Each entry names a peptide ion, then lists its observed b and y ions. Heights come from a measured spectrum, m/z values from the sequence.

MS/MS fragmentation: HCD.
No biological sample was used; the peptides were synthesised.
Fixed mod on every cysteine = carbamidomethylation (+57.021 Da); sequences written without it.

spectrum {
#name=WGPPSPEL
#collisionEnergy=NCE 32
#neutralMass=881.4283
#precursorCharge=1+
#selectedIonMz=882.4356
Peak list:
639.335;100 <y6>
358.197;18 <y3>
542.282;9 <y5>
341.161;8 <b3>
244.108;7 <b2>
525.246;7 <b5>
696.356;7 <y7>
438.214;2 <b4>
445.229;2 <y4>
751.341;2 <b7>
}

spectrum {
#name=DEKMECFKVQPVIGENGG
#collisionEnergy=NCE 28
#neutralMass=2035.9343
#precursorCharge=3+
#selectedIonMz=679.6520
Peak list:
746.352;100 <b12++>
802.894;81 <b13++>
648.292;56 <b10++>
133.061;39 <y2>
247.104;31 <y3>
895.926;31 <b15++>
831.405;24 <b14++>
546.252;21 <y6>
940.354;21 <b7>
952.948;21 <b16++>
742.373;17 <y8>
896.940;17 <y16++>
633.255;16 <b5>
245.077;12 <b2>
504.212;12 <b4>
433.168;11 <y5>
696.818;11 <b11++>
1295.576;9 <b10>
793.286;8 <b6>
373.172;7 <b3>
584.262;7 <b9++>
}

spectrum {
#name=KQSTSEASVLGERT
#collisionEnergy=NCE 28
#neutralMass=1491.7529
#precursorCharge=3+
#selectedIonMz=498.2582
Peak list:
462.231;100 <y4>
575.315;59 <y5>
288.161;14 <y5++>
819.384;13 <b8>
918.453;13 <b9>
661.315;8 <b6>
405.209;7 <y3>
410.196;7 <b8++>
674.383;7 <y6>
732.352;7 <b7>
761.415;5 <y7>
276.167;3 <y2>
366.680;3 <b7++>
120.066;2 <y1>
331.161;2 <b6++>
337.695;2 <y6++>
532.273;2 <b5>
445.241;1 <b4>
459.730;1 <b9++>
}

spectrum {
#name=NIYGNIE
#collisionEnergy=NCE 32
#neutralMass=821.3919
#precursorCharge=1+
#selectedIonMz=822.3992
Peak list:
228.134;100 <b2>
448.219;34 <b4>
391.198;29 <b3>
261.145;18 <y2>
562.262;18 <b5>
675.346;17 <b6>
595.272;6 <y5>
}

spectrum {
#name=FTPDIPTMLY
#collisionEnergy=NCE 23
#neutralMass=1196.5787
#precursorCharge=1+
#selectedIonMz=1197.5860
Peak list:
624.306;100 <y5>
949.470;42 <y8>
1016.512;31 <b9>
903.428;26 <b8>
574.287;13 <b5>
737.390;5 <y6>
772.388;3 <b7>
461.203;2 <b4>
671.340;2 <b6>
}

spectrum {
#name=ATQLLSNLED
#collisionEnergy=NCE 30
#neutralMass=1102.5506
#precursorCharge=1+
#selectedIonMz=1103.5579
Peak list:
414.235;100 <b4>
301.151;89 <b3>
527.319;29 <b5>
841.478;25 <b8>
614.351;13 <b6>
728.394;11 <b7>
}

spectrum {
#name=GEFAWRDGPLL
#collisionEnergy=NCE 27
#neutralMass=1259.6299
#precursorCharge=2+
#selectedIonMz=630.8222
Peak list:
856.468;100 <y7>
927.505;75 <y8>
334.140;50 <b3>
670.388;41 <y6>
1074.573;39 <y9>
187.071;37 <b2>
537.790;28 <y9++>
919.406;28 <b8>
405.177;20 <b4>
508.733;20 <b9++>
1129.542;20 <b10>
747.357;16 <b6>
565.275;14 <b10++>
132.102;12 <y1>
342.239;11 <y3>
862.384;9 <b7>
591.256;5 <b5>
399.260;4 <y4>
460.206;4 <b8++>
464.256;4 <y8++>
514.287;4 <y5>
428.737;2 <y7++>
245.186;1 <y2>
}

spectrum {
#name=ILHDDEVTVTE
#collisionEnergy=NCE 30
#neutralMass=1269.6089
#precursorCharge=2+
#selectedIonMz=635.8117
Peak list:
249.108;100 <y2>
923.447;29 <b8>
148.060;27 <y1>
822.399;25 <b7>
723.331;16 <b6>
1022.515;14 <b9>
364.234;8 <b3>
579.270;8 <y10++>
462.227;6 <b8++>
562.285;6 <b10++>
594.288;6 <b5>
348.177;4 <y3>
479.261;4 <b4>
792.362;4 <y7>
}

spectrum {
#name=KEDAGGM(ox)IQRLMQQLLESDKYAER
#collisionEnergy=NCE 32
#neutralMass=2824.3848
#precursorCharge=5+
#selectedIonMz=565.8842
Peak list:
555.775;100 <y9++>
558.252;53 <b6>
612.317;46 <y10++>
608.311;41 <b11++>
673.831;41 <b12++>
499.233;39 <y8++>
538.262;39 <y4>
434.712;34 <y7++>
670.014;31 <y16+++>
737.861;28 <b13++>
868.416;27 <y7>
707.709;25 <y17+++>
175.119;23 <y1>
551.769;21 <b10++>
801.890;20 <b14++>
997.458;19 <y8>
375.199;18 <y3>
705.287;18 <b7>
666.357;17 <y5>
353.147;16 <b7++>
676.346;15 <y11++>
627.328;11 <y15+++>
682.343;10 <b18+++>
781.384;10 <y6>
333.682;9 <y5++>
368.182;8 <b10+++>
1110.543;8 <y9>
501.230;6 <b5>
373.172;5 <b3>
444.209;5 <b4>
304.162;4 <y2>
391.196;4 <y6++>
858.432;4 <b15++>
258.145;3 <b2>
269.635;3 <y4++>
534.929;3 <b14+++>
740.376;3 <y12++>
409.689;2 <b8++>
}

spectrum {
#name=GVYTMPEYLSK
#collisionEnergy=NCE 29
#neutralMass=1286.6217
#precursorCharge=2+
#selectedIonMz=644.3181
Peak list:
736.388;100 <y6>
968.476;38 <y8>
867.428;36 <y7>
1131.539;21 <y9>
421.208;11 <b4>
147.113;9 <y1>
157.097;9 <b2>
510.292;8 <y4>
320.160;7 <b3>
234.145;6 <y2>
434.218;5 <y7++>
347.229;4 <y3>
368.697;3 <y6++>
566.273;3 <y9++>
552.249;2 <b5>
639.335;2 <y5>
}

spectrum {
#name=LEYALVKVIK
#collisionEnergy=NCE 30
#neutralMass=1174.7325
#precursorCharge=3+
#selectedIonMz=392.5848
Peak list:
586.429;100 <y5>
770.550;91 <y7>
147.113;85 <y1>
699.513;85 <y6>
260.197;64 <y2>
243.134;63 <b2>
487.360;63 <y4>
359.265;42 <y3>
467.310;40 <y8++>
350.260;34 <y6++>
385.779;34 <y7++>
531.832;10 <y9++>
477.234;9 <b4>
}

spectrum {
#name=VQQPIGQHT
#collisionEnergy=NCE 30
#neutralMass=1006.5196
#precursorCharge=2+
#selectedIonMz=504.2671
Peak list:
652.341;100 <y6>
228.134;90 <b2>
257.124;30 <y2>
442.204;25 <y4>
356.193;22 <b3>
120.066;14 <y1>
780.400;13 <y7>
326.674;10 <y6++>
555.289;7 <y5>
454.733;5 <y8++>
908.458;3 <y8>
444.738;2 <b8++>
}

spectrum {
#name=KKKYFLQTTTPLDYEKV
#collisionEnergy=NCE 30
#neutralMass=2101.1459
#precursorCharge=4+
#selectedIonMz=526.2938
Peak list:
620.358;100 <b10++>
653.314;57 <y5>
432.229;34 <y7++>
129.102;33 <b2++>
538.287;18 <y4>
246.181;17 <y2>
569.835;14 <b9++>
863.451;14 <y7>
766.398;13 <y6>
375.224;11 <y3>
519.311;9 <b8++>
668.885;6 <b11++>
118.086;4 <y1>
269.647;4 <y4++>
936.567;4 <b7>
468.787;3 <b7++>
725.427;3 <b12++>
782.940;3 <b13++>
327.161;2 <y5++>
}